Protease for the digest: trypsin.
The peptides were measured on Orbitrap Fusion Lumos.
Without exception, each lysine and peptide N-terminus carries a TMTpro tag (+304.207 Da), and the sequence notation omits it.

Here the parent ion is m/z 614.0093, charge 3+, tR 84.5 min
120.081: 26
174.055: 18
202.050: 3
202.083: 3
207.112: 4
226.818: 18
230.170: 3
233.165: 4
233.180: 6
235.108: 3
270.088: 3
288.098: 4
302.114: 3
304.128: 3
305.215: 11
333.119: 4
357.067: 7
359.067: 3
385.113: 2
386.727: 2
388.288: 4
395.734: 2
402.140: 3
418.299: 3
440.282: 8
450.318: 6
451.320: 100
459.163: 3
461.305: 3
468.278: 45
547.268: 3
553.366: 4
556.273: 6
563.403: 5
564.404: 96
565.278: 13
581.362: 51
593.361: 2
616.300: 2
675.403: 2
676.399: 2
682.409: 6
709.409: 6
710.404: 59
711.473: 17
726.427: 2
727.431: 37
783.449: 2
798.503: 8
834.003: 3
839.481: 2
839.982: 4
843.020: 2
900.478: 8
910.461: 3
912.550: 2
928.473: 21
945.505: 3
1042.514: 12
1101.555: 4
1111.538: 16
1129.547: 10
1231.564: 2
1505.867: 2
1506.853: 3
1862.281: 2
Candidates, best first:
1. YLEW(diox)NSFLK, 0.90
Mods: dioxidation on W4; Calculated mass: 1839.0064 Da; Matched intensity: 72%; Bonds covered: 8 of 8; From protein: ABC-type Dipeptide transport protein, periplasmic (dppA, Q6MQU9); Precursor neutral mass: 1839.006 Da
Marked peaks: y1 = 451.320 | y2 = 564.404 | b3 = 710.404 | b2 = 581.362 | b1 = 468.278 | F immonium = 120.081 | b4 = 928.473 | y3 = 711.473 | b6-H2O = 1111.538 | b5 = 1042.514 | intact tag = 305.215 | b6 = 1129.547 | a1 = 440.282 | a4 = 900.478 | y4 = 798.503 | a3 = 682.409 | a6 = 1101.555 | internal W(diox)N = 333.119 | internal SF-CO = 207.112 | a2 = 553.366 | internal NS = 202.083 | b4-H2O = 910.461 | internal SF = 235.108 | y5 = 912.550